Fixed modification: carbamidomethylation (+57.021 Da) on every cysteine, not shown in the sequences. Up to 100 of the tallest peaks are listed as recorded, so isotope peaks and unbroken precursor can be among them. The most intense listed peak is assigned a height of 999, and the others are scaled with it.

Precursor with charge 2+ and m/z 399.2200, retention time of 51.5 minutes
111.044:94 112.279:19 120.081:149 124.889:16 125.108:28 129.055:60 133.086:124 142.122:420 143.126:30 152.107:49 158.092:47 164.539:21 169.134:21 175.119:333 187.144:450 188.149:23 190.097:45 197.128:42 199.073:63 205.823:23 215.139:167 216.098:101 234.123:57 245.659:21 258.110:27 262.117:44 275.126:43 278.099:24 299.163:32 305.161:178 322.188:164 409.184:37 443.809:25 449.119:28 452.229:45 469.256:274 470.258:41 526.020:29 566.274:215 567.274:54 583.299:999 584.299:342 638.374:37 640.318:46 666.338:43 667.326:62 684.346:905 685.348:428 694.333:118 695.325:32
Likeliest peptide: ITNFFR
Probability: 99%
Modifications: none
Chemical formula: C38H56N10O9
Precursor mass error: +2.8 ppm
Share of listed intensity explained: 78%
Peaks accounted for: {"120.08": "immonium F", "158.09": "y1-NH3", "175.12": "y1", "187.14": "a2", "188.15": "a2 M+1", "197.13": "b2-H2O", "215.14": "b2", "216.10": "internal TN", "234.12": "internal NF-CO", "262.12": "internal NF", "305.16": "y2-NH3", "322.19": "y2", "409.18": "internal NFF", "452.23": "y3-NH3", "469.26": "y3", "470.26": "y3 M+1", "566.27": "y4-NH3", "567.27": "y4-NH3 M+1", "583.30": "y4", "584.30": "y4 M+1", "666.34": "y5-H2O", "667.33": "y5-NH3", "684.35": "y5", "685.35": "y5 M+1"}

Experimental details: Source species: Homo sapiens. Protein cleavage by trypsin. Method used for fragmentation: HCD.